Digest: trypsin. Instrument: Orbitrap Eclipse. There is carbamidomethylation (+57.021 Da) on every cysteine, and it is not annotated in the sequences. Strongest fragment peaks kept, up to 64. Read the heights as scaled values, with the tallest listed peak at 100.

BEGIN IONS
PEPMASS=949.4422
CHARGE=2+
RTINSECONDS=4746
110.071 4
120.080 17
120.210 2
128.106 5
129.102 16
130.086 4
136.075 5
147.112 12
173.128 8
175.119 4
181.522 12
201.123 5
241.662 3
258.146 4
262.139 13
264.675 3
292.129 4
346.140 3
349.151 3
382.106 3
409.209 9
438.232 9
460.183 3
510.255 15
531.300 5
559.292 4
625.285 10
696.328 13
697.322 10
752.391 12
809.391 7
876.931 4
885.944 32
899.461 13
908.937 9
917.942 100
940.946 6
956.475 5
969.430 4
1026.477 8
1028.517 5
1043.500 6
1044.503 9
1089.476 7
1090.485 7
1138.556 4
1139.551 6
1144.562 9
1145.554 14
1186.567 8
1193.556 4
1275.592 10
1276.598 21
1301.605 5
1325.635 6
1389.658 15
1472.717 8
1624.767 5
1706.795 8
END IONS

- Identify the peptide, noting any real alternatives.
  KSM[Oxidation]M[Oxidation]IMTSFIADTFDK (90%)

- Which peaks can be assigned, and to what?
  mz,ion
147.11,y1
262.14,y2
409.21,y3
510.26,y4
625.29,y5
696.33,y6
809.39,y7
956.48,y8
1043.50,y9
1144.56,y10
1275.59,y11
1089.48,b9
129.10,y1-H2O
130.09,y1-NH3
1026.48,y9-NH3
346.14,b3-NH3
559.29,b5-CH4SO
1138.56,b10-CH4SO
940.95,parent-NH3²⁺
120.08,Imm-F
1090.49,b9 isotope

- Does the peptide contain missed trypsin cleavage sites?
  Uncut after K1; total 1.